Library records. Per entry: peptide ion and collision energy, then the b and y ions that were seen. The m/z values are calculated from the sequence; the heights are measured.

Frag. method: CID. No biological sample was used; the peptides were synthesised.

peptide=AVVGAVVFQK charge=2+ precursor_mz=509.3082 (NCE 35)
(147.113, 75) y1
(171.113, 246) b2
(270.181, 233) b3
(275.171, 105) y2
(327.203, 136) b4
(346.211, 57) y6(2+)
(398.240, 264) b5
(422.240, 382) y3
(497.308, 1000) b6
(521.308, 288) y4
(596.377, 402) b7
(620.377, 267) y5
(691.414, 154) y6
(743.445, 109) b8
(748.435, 494) y7
(847.504, 419) y8
(871.504, 299) b9
(946.572, 5) y9

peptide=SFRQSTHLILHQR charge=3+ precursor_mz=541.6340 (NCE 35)
(175.119, 131) y1
(196.108, 13) b3(2+)
(220.622, 35) y3(2+)
(235.108, 46) b2
(260.137, 48) b4(2+)
(277.164, 53) y4(2+)
(303.178, 142) y2
(333.706, 49) y5(2+)
(354.177, 35) b6(2+)
(390.248, 208) y6(2+)
(391.209, 107) b3
(422.707, 663) b7(2+)
(440.236, 499) y3
(458.777, 142) y7(2+)
(479.249, 826) b8(2+)
(509.301, 411) y8(2+)
(519.267, 499) b4
(535.791, 344) b9(2+)
(552.817, 38) y9(2+)
(553.320, 609) y4
(592.333, 144) b10(2+)
(606.299, 54) b5
(616.847, 145) y10(2+)
(660.862, 145) b11(2+)
(666.405, 1000) y5
(694.897, 156) y11(2+)
(707.347, 165) b6
(724.891, 239) b12(2+)
(768.431, 130) y12(2+)
(779.489, 344) y6
(844.406, 165) b7
(916.548, 33) y7
(957.490, 30) b8
(1070.574, 16) b9
(1183.658, 19) b10
(1232.686, 2) y10

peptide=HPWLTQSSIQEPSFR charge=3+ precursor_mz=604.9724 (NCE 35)
(175.119, 25) y1
(205.113, 5) y3(2+)
(211.103, 1) b3(2+)
(235.119, 33) b2
(253.640, 80) y4(2+)
(318.161, 26) y5(2+)
(318.169, 26) b5(2+)
(322.187, 33) y2
(382.190, 210) y6(2+)
(382.198, 210) b6(2+)
(409.219, 54) y3
(421.198, 16) b3
(425.714, 69) b7(2+)
(438.732, 178) y7(2+)
(469.230, 56) b8(2+)
(506.272, 720) y4
(525.764, 278) y9(2+)
(525.772, 278) b9(2+)
(534.282, 83) b4
(589.794, 565) y10(2+)
(589.801, 565) b10(2+)
(635.315, 547) y5
(635.330, 547) b5
(640.318, 45) y11(2+)
(654.323, 832) b11(2+)
(696.859, 11) y12(2+)
(702.849, 29) b12(2+)
(746.365, 69) b13(2+)
(763.373, 1000) y6
(763.389, 1000) b6
(789.899, 36) y13(2+)
(819.899, 75) b14(2+)
(838.426, 8) y14(2+)
(850.421, 70) b7
(876.457, 120) y7
(937.453, 203) b8
(963.489, 28) y8
(1050.521, 172) y9
(1050.537, 172) b9
(1178.580, 29) y10
(1178.595, 29) b10
(1307.638, 17) b11

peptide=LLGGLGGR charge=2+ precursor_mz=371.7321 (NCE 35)
(175.119, 3) y1
(227.175, 412) b2
(232.140, 7) y2
(258.648, 3) y6(2+)
(284.197, 26) b3
(289.162, 105) y3
(315.190, 13) y7(2+)
(341.218, 21) b4
(402.246, 21) y4
(454.302, 68) b5
(459.267, 30) y5
(511.324, 4) b6
(516.289, 1000) y6
(568.345, 2) b7
(629.373, 38) y7

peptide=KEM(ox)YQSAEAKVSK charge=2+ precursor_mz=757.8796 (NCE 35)
(234.145, 115) y2
(258.145, 18) b2
(331.198, 17) y6(2+)
(333.213, 237) y3
(405.180, 41) b3
(410.232, 3) y8(2+)
(461.308, 67) y4
(474.261, 13) y9(2+)
(492.211, 11) b8(2+)
(527.729, 28) b9(2+)
(532.345, 309) y5
(555.793, 16) y10(2+)
(568.244, 60) b4
(591.777, 59) b10(2+)
(629.311, 140) y11(2+)
(641.311, 629) b11(2+)
(661.388, 379) y6
(684.827, 604) b12(2+)
(693.832, 1000) y12(2+)
(696.302, 90) b5
(732.425, 139) y7
(783.334, 54) b6
(819.457, 364) y8
(854.371, 105) b7
(947.516, 129) y9
(983.414, 398) b8
(1054.451, 398) b9
(1110.579, 216) y10
(1182.546, 287) b10
(1257.614, 115) y11
(1281.614, 151) b11
(1368.646, 48) b12
(1386.657, 122) y12

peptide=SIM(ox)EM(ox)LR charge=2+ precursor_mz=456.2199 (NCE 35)
(175.119, 45) y1
(201.123, 179) b2
(288.203, 75) y2
(348.159, 62) b3
(356.162, 823) y5(2+)
(412.704, 57) y6(2+)
(435.238, 61) y3
(477.201, 21) b4
(564.281, 230) y4
(624.237, 30) b5
(711.316, 1000) y5
(737.321, 44) b6
(824.400, 2) y6

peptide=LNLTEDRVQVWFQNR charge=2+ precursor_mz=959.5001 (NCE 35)
(289.162, 10) y2
(341.218, 9) b3
(417.220, 26) y3
(442.266, 7) b4
(471.256, 3) b8(2+)
(489.251, 1) y7(2+)
(535.285, 5) b9(2+)
(538.785, 3) y8(2+)
(564.289, 101) y4
(571.309, 8) b5
(616.836, 1000) y9(2+)
(674.349, 184) y10(2+)
(677.859, 10) b11(2+)
(686.336, 14) b6
(738.871, 26) y11(2+)
(750.368, 254) y5
(751.394, 66) b12(2+)
(789.395, 52) y12(2+)
(815.423, 27) b13(2+)
(842.437, 105) b7
(845.937, 63) y13(2+)
(849.437, 127) y6
(902.958, 31) y14(2+)
(941.505, 187) b8
(977.495, 154) y7
(1069.564, 109) b9
(1076.564, 208) y8
(1168.632, 200) b10
(1232.665, 15) y9
(1347.692, 3) y10
(1354.711, 148) b11
(1476.734, 1) y11
(1501.780, 76) b12
(1577.782, 1) y12
(1629.838, 42) b13
(1690.866, 1) y13
(1743.881, 82) b14

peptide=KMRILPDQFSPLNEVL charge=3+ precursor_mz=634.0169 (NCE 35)
(231.170, 14) y2
(260.143, 2) b2
(265.168, 1) b4(2+)
(321.710, 6) b5(2+)
(360.213, 4) y3
(370.236, 1) b6(2+)
(416.244, 2) b3
(427.749, 7) b7(2+)
(474.256, 8) y4
(491.779, 4) b8(2+)
(529.328, 2) b4
(565.313, 19) b9(2+)
(587.340, 6) y5
(608.829, 45) b10(2+)
(642.412, 6) b5
(657.355, 6) b11(2+)
(684.393, 13) y6
(713.897, 61) b12(2+)
(739.465, 2) b6
(770.919, 40) b13(2+)
(771.425, 51) y7
(835.440, 1000) b14(2+)
(854.492, 5) b7
(884.974, 666) b15(2+)
(918.493, 1) y8
(982.550, 1) b8
(1046.552, 2) y9
(1129.619, 1) b9
(1258.631, 1) y11
(1371.715, 1) y12

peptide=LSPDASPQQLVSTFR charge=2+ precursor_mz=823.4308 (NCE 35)
(298.176, 1) b3
(322.187, 8) y2
(413.203, 4) b4
(423.235, 13) y3
(484.240, 16) b5
(489.772, 1) y8(2+)
(510.267, 101) y4
(538.298, 8) y9(2+)
(571.272, 37) b6
(581.814, 5) y10(2+)
(609.336, 33) y5
(617.333, 3) y11(2+)
(668.325, 2) b7
(674.846, 1) y12(2+)
(722.420, 31) y6
(723.373, 1000) y13(2+)
(766.889, 44) y14(2+)
(796.384, 7) b8
(850.478, 13) y7
(924.442, 8) b9
(978.537, 7) y8
(1037.526, 14) b10
(1075.589, 215) y9
(1136.595, 49) b11
(1162.621, 97) y10
(1223.627, 6) b12
(1233.659, 26) y11
(1324.674, 3) b13
(1348.686, 6) y12
(1445.738, 7) y13
(1471.743, 5) b14
(1532.770, 1) y14

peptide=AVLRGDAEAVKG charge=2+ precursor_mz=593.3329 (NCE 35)
(204.134, 124) y2
(284.197, 2) b3
(303.203, 25) y3
(306.677, 2) b6(2+)
(345.177, 1) y7(2+)
(374.240, 65) y4
(406.717, 22) b8(2+)
(440.298, 24) b4
(442.235, 56) b9(2+)
(491.769, 11) b10(2+)
(497.319, 3) b5
(503.282, 7) y5
(508.280, 13) y10(2+)
(555.817, 15) b11(2+)
(574.320, 104) y6
(612.346, 167) b6
(683.383, 17) b7
(689.346, 2) y7
(746.368, 16) y8
(812.426, 175) b8
(883.463, 328) b9
(902.469, 5) y9
(982.532, 1000) b10
(1015.553, 3) y10